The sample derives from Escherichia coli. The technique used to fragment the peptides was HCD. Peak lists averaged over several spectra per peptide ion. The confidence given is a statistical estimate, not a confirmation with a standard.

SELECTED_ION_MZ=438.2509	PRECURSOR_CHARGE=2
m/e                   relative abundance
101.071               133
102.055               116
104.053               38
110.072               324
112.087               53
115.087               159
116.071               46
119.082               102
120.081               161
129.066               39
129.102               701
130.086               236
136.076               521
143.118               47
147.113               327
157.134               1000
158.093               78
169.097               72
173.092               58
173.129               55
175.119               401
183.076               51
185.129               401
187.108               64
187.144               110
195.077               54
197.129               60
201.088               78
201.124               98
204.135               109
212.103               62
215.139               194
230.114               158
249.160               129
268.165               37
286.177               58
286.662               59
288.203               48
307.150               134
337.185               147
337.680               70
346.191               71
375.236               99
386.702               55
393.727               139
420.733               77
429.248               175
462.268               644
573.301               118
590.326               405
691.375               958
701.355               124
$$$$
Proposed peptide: ALTQSSLR
Conf.: very strong, 99%
Mods: none
Share of listed intensity explained: 60%
Residues the ladder does not order: A1-L2
Fragment matches:
m/z 157.134: a2
m/z 691.375: y6
m/z 462.268: y4
m/z 590.326: y5
m/z 175.119: y1
m/z 185.129: b2
m/z 215.139: int(LT)
m/z 429.248: precursor-H2O++
m/z 230.114: int(TQ)
m/z 337.185: y6-H2O++
m/z 393.727: y7-H2O++
m/z 101.071: Imm-Q
m/z 573.301: y5-NH3
m/z 187.144: int(LT-CO)
m/z 375.236: y3
m/z 201.124: int(SL)
m/z 158.093: y1-NH3
m/z 346.191: y6++
m/z 337.680: y6-NH3++
m/z 212.103: int(TQ-H2O)
m/z 197.129: int(LT-H2O)
m/z 286.662: y5-H2O++
m/z 286.177: b3
m/z 173.129: int(SL-CO)
m/z 112.087: Imm-R-NH3
m/z 288.203: y2
m/z 268.165: b3-H2O